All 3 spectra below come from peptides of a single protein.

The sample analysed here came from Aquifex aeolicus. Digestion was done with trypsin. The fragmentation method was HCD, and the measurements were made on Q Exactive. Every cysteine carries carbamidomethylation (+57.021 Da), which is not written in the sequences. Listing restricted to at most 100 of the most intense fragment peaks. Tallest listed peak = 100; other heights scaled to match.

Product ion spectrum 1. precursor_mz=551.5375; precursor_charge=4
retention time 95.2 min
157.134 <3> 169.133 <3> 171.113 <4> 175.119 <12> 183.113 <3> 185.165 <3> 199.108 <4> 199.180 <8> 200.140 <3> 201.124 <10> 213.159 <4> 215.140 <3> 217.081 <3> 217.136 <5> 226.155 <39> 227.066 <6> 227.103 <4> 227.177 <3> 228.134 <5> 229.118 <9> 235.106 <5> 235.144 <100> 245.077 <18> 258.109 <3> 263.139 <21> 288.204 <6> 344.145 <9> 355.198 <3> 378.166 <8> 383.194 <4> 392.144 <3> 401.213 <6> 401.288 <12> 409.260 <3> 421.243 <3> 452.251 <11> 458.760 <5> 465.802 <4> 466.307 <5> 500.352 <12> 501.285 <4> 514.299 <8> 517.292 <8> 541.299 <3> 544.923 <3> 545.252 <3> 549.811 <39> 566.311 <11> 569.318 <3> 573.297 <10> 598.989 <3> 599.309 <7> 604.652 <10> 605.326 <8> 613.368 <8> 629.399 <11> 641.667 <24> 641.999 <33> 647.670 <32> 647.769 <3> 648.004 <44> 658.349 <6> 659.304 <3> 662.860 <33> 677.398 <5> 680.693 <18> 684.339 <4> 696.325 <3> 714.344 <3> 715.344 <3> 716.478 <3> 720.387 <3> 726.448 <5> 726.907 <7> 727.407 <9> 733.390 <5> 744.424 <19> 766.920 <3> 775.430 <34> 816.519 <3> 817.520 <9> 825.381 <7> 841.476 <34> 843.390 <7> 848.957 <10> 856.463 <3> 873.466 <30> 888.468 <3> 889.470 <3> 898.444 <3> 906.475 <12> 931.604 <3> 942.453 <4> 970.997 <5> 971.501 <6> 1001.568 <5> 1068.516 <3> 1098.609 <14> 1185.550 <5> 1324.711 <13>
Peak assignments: 235.144 [a2]; 648.004 [y16 3+ isotope]; 226.155 [int PK]; 549.811 [y9 2+]; 775.430 [y13 2+]; 662.860 [y11 2+]; 647.670 [y16 3+]; 873.466 [y7]; 263.139 [b2]; 744.424 [y6]; 245.077 [int ED]; 680.693 [y17 3+]; 1098.609 [y9]; 1324.711 [y11]; 175.119 [y1]; 906.475 [y15 2+]; 500.352 [y4]; 401.288 [y3]; 566.311 [y14 3+]; 629.399 [y5]; 452.251 [int PKPE]; 604.652 [y15 3+]; 848.957 [y14 2+]; 201.124 [int VE-CO]; 344.145 [int VED]; 727.407 [y6-NH3]; 229.118 [int VE]; 605.326 [y10-H2O 2+]; 199.180 [int LI-CO]; 517.292 [y13 3+]; 726.907 [y12 2+]; 843.390 [b14-H2O 2+]; 971.501 [y16 2+ isotope]; 227.066 [int ED-H2O]; 288.204 [y2]; 1185.550 [b10-NH3]; 1001.568 [y8]; 677.398 [int PKPEPK]; 970.997 [y16 2+]; 199.108 [int PE-CO]; 501.285 [y8 2+]; 213.159 [int VL]; 227.103 [int PE]; 355.198 [int KPE]; 227.177 [int LI]; 392.144 [int EDF]; 185.165 [int VL-CO]; 217.081 [int ED-CO]; 766.920 [y13-NH3 2+]; 541.299 [y9-NH3 2+]
Assignment: YVEDFPKPEPKEDEVLIR (prob. 99%)
Looks chimeric with: YVDLVIPER/2 at m/z 552.31, with 378.166 [b3]; 401.213 [y3]; 514.299 [y4]; 613.368 [y5]; 726.448 [y6]; 841.476 [y7]

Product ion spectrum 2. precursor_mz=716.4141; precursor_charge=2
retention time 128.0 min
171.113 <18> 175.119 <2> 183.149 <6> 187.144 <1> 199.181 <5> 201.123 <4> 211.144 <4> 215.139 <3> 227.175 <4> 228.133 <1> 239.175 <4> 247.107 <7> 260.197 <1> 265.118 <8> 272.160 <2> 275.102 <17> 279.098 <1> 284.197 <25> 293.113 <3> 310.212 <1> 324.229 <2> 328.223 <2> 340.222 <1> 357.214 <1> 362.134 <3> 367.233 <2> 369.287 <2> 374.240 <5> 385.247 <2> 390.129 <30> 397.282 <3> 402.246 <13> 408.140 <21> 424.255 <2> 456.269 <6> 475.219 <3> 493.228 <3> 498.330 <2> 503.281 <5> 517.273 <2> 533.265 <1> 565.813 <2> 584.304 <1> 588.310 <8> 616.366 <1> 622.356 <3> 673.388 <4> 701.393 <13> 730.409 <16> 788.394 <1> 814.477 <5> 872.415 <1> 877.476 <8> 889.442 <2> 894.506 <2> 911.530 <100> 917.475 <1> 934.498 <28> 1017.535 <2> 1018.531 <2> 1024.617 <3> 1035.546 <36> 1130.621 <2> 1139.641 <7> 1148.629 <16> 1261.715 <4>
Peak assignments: 911.530 [b10-H2O]; 1035.546 [y10]; 934.498 [y9]; 284.197 [b3]; 171.113 [b2]; 1148.629 [y11]; 730.409 [y7]; 877.476 [y8]; 199.181 [int IL-CO]; 503.281 [y4]; 374.240 [y3]; 673.388 [y6]; 1261.715 [y12]; 227.175 [int IL]; 622.356 [y12-H2O 2+]; 397.282 [b4]; 215.139 [int LT]; 385.247 [int ILTG]; 1130.621 [y11-H2O]; 328.223 [int ILT]; 565.813 [y11-H2O 2+]; 498.330 [b5]; 272.160 [int LTG]; 369.287 [a4]; 1018.531 [y10-H2O isotope]; 1017.535 [y10-H2O]; 616.366 [y5]; 310.212 [int ILT-H2O]; 260.197 [y2]; 917.475 [y9-NH3]; 187.144 [int LT-CO]; 228.133 [int NL]; 357.214 [y3-NH3]
Assignment: AVILTGFGGIENLK (prob. 99%)
Looks chimeric with: EYDIPIIADGGIR/2 at m/z 716.38, with 175.119 [y1]; 293.113 [b2]; 402.246 [y4]; 408.140 [b3]; 517.273 [y5]; 588.310 [y6]; 701.393 [y7]; 814.477 [y8]; 1024.617 [y10]; 1139.641 [y11]

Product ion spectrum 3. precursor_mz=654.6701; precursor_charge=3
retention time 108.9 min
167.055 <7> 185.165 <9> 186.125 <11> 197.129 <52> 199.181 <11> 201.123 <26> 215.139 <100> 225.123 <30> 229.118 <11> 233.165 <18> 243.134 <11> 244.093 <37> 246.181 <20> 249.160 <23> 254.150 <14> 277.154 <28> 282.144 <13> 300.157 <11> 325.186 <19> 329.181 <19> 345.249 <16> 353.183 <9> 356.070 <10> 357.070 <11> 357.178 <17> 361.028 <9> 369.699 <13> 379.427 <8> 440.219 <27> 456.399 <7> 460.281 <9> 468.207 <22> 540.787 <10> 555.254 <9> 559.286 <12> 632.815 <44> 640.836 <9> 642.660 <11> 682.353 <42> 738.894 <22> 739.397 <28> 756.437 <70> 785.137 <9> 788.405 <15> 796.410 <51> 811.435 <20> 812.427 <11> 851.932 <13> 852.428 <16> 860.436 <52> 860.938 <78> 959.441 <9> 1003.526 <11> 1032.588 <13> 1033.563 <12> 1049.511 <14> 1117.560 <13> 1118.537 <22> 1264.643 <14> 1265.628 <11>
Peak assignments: 215.139 [a2]; 860.938 [y15 2+ isotope]; 860.436 [y15 2+]; 796.410 [y13 2+]; 632.815 [y10 2+]; 682.353 [y11 2+]; 244.093 [int GAD]; 225.123 [b2-H2O]; 739.397 [y12 2+ isotope]; 201.123 [int DL-CO]; 468.207 [b5-H2O]; 738.894 [y12 2+]; 246.181 [y2]; 357.178 [int LGAD]; 345.249 [y3]; 852.428 [y15-NH3 2+ isotope]; 1264.643 [y10]; 851.932 [y15-NH3 2+]; 282.144 [b3-H2O]; 1117.560 [y9]; 559.286 [y9 2+]; 229.118 [int DL]; 1003.526 [y8]; 243.134 [b2]; 300.157 [b3]; 353.183 [b4-H2O]; 460.281 [y4]
Assignment: ELGADLVFNHYKDDVVK (prob. 99%)

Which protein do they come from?
Alcohol dehydrogenase (adh1, O67374).

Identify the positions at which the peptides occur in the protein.
AVILTGFGGIENLK (3-16), YVEDFPKPEPKEDEVLIR (17-34), ELGADLVFNHYKDDVVK (210-226).

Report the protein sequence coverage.
Covered: 49 of 343 residues = 14%.